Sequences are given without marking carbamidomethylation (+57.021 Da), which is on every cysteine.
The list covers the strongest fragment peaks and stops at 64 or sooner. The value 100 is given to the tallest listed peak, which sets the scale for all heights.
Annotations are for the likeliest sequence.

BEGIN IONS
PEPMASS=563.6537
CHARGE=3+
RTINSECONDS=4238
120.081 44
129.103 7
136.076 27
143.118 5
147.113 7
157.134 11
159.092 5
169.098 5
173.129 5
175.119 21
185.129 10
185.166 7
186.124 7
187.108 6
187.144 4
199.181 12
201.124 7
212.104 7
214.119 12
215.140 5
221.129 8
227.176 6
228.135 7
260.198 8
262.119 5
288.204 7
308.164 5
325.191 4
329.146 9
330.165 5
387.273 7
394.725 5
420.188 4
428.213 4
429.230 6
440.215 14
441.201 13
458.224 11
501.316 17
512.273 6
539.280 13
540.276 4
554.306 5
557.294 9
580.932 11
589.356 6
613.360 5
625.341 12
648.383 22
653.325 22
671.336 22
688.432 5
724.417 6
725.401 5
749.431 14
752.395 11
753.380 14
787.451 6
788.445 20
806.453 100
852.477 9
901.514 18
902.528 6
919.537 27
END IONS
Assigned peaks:
m/z 120.08: immonium F
m/z 175.12: y1
m/z 186.12: int. VN-CO
m/z 187.14: int. TI-CO
m/z 212.10: b2-H2O
m/z 214.12: int. VN
m/z 215.14: int. TI
m/z 262.12: int. FN
m/z 288.20: y2
m/z 325.19: b3-H2O
m/z 329.15: int. DVN
m/z 330.17: int. TID
m/z 387.27: y3
m/z 394.73: y7-H2O++
m/z 420.19: int. GTFN
m/z 428.21: int. DVNV
m/z 440.22: b4-H2O
m/z 441.20: b4-NH3
m/z 458.22: b4
m/z 501.32: y4
m/z 539.28: b5-H2O
m/z 557.29: b5
m/z 648.38: y5
m/z 653.33: b6-H2O
m/z 671.34: b6
m/z 749.43: y6
m/z 752.40: b7-H2O
m/z 753.38: b7-NH3
m/z 788.45: y7-H2O
m/z 806.45: y7
m/z 919.54: y8
Rank 1: QTIDVNVLGTFNVIR
Certainty: 99%
Other possibilities: nothing close
PTMs: none; Formula: C75H125N21O23; Backbone bonds with an ion: 11 of 14; Observed mass: 1687.939 Da; Order not fixed by the main ion series: Q1-D4

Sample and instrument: The protease here was trypsin. For these spectra the fragmentation method was HCD.